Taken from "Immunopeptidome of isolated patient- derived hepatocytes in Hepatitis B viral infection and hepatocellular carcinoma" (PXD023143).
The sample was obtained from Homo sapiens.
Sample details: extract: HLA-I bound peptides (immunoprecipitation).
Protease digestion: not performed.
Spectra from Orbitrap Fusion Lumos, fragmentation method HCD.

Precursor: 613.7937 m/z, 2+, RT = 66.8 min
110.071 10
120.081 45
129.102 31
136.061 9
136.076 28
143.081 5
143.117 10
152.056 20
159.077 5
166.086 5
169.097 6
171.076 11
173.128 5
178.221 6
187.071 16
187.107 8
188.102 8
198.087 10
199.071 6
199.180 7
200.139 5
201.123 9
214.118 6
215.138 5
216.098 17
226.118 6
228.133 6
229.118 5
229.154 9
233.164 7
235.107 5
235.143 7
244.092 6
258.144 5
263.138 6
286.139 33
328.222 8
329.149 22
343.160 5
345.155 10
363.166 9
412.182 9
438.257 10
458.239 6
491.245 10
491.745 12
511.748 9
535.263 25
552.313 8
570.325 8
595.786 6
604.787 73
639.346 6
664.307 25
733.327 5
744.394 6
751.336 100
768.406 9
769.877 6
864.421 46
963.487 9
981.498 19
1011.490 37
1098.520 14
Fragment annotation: y4 (535.263), y5 (664.307), y6 (751.336), y7 (864.421), y8 (1011.490), y9 (1098.520), b2 (216.098), b3 (363.166), b9 2+ (511.748), y6-H2O (733.327), b2-H2O (198.087), b2-NH3 (199.071), b3-H2O (345.155), b4-H2O (458.239), a2 (188.102), p-H2O 2+ (604.787), int LS-CO (173.128), int LS (201.123), int SF (235.107), imm F (120.081)
Plausible peptides:
1) QSFLSESRSW (prob. 99%)
Mods: none
Molecular formula: C54H79N15O18
Calculated mass: 1225.5728 Da
Bond coverage: 7 of 9
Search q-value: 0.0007
From protein: GTPase IMAP family member 8 (GIMAP8, Q8ND71)
Taxon: Homo sapiens
Observed mass: 1225.573 Da
Order not shown by the fragments: S7-S9